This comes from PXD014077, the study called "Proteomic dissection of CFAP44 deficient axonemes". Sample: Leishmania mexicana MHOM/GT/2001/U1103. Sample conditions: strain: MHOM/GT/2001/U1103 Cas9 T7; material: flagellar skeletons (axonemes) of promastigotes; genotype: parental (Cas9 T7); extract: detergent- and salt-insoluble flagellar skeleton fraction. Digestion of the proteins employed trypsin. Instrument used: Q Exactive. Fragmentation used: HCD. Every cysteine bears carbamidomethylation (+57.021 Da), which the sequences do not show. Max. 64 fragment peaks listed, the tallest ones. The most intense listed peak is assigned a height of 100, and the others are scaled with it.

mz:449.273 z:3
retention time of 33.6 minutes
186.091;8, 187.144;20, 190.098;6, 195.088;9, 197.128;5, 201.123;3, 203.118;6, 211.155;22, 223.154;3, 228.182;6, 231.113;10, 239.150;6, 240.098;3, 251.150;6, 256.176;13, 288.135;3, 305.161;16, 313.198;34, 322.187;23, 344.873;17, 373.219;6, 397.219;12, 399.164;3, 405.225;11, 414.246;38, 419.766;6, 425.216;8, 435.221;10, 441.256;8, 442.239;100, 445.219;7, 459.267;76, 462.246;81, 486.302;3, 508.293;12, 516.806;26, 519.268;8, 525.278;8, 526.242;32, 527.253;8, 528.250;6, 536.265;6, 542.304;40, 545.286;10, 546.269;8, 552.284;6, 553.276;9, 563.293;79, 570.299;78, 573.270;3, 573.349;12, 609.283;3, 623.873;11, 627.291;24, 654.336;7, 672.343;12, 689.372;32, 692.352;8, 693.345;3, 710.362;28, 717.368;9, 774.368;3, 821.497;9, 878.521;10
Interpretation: VTIHGPVRLPTR 90%
Theoretical neutral mass: 1344.7990 Da | Cleavages seen: 6 of 11 | Neutral mass: 1344.797 Da | Residues the ladder does not order: H4-G5, P6-R8, P10-R12
Fragment annotation:
ion	m/z
b2	201.12
y9^3	344.87
y3	373.22
y7^2	419.77
y4	486.30
y9^2	516.81
y10^2	573.35
y11^2	623.87
y7-NH3	821.50
y8-NH3	878.52
Looks chimeric with: RVGEQFTGM(ox)FR (3+), giving b2 256.18, b3 313.20, y2 322.19, b4 442.24, y4 526.24, b5 570.30, y5 627.29, b6 717.37